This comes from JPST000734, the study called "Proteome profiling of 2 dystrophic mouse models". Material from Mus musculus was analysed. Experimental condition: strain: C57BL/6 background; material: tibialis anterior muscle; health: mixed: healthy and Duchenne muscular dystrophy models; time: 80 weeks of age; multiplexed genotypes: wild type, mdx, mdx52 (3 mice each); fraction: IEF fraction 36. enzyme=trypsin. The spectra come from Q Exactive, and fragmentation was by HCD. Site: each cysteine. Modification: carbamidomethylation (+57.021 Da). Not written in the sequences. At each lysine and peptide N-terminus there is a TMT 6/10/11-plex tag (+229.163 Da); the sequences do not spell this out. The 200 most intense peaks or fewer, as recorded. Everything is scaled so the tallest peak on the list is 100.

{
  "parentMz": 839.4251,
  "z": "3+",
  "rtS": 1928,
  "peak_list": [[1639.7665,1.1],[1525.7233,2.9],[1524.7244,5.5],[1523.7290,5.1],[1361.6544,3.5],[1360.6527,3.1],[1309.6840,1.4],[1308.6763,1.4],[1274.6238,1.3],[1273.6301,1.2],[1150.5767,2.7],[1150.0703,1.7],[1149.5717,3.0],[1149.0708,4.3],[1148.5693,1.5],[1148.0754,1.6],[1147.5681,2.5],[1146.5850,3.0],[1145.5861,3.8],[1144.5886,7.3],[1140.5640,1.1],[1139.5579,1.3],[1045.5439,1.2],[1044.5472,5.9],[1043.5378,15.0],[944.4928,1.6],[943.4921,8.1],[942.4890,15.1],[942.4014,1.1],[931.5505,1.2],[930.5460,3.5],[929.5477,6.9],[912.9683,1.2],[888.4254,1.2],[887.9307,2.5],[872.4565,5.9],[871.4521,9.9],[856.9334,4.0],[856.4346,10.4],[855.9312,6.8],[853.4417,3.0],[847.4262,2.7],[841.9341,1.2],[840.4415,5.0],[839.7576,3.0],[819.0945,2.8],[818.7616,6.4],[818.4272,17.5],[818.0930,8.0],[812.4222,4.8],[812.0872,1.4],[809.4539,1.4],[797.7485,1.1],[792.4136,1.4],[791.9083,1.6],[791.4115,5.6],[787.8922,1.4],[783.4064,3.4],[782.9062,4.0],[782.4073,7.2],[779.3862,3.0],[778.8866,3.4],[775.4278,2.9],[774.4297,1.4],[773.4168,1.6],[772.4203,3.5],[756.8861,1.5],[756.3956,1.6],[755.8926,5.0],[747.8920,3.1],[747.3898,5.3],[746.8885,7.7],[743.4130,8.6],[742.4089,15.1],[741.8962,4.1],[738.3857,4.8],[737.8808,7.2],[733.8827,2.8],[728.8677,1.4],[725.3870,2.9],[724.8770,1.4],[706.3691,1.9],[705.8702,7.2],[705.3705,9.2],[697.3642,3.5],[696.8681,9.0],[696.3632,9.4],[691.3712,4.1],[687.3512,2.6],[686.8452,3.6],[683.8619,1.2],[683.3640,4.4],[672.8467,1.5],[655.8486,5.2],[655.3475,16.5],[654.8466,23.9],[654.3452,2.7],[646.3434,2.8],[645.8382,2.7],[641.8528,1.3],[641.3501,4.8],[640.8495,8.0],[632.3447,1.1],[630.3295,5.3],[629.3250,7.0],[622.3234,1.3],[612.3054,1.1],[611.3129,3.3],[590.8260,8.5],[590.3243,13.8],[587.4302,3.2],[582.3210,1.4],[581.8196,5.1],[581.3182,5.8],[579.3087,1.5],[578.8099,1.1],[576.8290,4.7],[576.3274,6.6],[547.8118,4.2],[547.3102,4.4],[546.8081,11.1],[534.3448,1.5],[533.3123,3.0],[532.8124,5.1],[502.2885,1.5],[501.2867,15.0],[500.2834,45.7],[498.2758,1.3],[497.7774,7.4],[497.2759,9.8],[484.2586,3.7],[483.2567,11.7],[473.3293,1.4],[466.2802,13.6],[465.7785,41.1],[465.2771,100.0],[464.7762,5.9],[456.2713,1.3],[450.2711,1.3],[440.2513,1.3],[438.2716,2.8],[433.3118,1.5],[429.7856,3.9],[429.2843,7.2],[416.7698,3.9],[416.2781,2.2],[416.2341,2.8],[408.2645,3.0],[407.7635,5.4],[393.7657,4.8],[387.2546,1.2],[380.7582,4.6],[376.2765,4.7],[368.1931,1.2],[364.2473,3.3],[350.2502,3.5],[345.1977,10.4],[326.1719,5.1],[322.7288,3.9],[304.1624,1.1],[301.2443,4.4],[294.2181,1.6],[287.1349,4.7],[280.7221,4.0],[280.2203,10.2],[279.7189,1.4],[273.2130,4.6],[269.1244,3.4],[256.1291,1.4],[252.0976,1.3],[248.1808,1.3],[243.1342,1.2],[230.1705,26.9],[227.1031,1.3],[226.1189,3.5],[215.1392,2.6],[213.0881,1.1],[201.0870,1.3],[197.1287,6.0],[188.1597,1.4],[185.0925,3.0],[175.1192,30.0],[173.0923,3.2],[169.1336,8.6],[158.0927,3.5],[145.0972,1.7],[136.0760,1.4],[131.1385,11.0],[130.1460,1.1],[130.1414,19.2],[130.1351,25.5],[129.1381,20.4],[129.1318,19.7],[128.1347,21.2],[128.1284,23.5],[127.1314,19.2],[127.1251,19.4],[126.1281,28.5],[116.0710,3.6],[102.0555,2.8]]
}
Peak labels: 175.1192: y1 +R | 304.1624: y2 +E | 500.2834: y4 +PV | 629.3250: y5 +E | 742.4089: y6 +I | 871.4521: y7 +E | 942.4890: y8 +A | 1043.5378: y9 +T | 1144.5886: y10 +T | 1273.6301: y11 +E | 1360.6527: y12 +S | 1523.7290: y13 +Y | 587.4302: b1 +K | 294.2181: b1^2+ | 322.7288: b2^2+ +G | 497.2759: b5^2+ +M(ox)SD | 578.8099: b6^2+ +Y | 622.3234: b7^2+ +S | 686.8452: b8^2+ +E | 787.8922: b10^2+ +TT | 887.9307: b12^2+ +AE | 158.0927: y1-NH3 | 287.1349: y2-NH3 | 483.2567: y4-NH3 | 611.3129: y5-H2O | 612.3054: y5-NH3 | 725.3870: y6-NH3 | 853.4417: y7-H2O | 929.5477: b5-CH4SO | 1308.6763: b8-CH4SO | 778.8866: b10-H2O^2+ | 818.0930: parent-CH4SO^3+ | 326.1719: internal EPV | 102.0555: imm E | 136.0760: imm Y | 230.1705: cleaved tag | 126.1281: tag reporter | 127.1251: tag reporter | 127.1314: tag reporter | 128.1284: tag reporter | 128.1347: tag reporter | 129.1318: tag reporter | 129.1381: tag reporter | 130.1351: tag reporter | 130.1414: tag reporter | 130.1460: tag reporter | 131.1385: tag reporter | 484.2586: y4-NH3 13C | 497.7774: b5^2+ 13C | 498.2758: b5^2+ 13C2 | 501.2867: y4 13C | 502.2885: y4 13C2 | 579.3087: b6^2+ 13C | 630.3295: y5 13C | 687.3512: b8^2+ 13C | 743.4130: y6 13C | 779.3862: b10-H2O^2+ 13C | 818.4272: parent-CH4SO^3+ 13C | 818.7616: parent-CH4SO^3+ 13C2 | 819.0945: parent-CH4SO^3+ 13C3 | 872.4565: y7 13C | 888.4254: b12^2+ 13C | 930.5460: b5-CH4SO 13C | 931.5505: b5-CH4SO 13C2 | 943.4921: y8 13C | 944.4928: y8 13C2 | 1044.5472: y9 13C | 1045.5439: y9 13C2 | 1145.5861: y10 13C | 1146.5850: y10 13C2 | 1274.6238: y11 13C | 1309.6840: b8-CH4SO 13C | 1361.6544: y12 13C | 1524.7244: y13 13C | 1525.7233: y13 13C2
Leading candidate: KGM(ox)SDYSETTAEIEPVER (99%)
PTMs: oxidation on M3; Calculated mass: 2515.2518 Da; Bonds covered: 14 of 17; From protein: Titin (Ttn, A2ASS6); Location: 31212-31229; Organism: Mus musculus; Precursor neutral mass: 2515.253 Da; Specificity: one end was not made by the enzyme; Order not fixed by the main ion series: M3-D5, P15-V16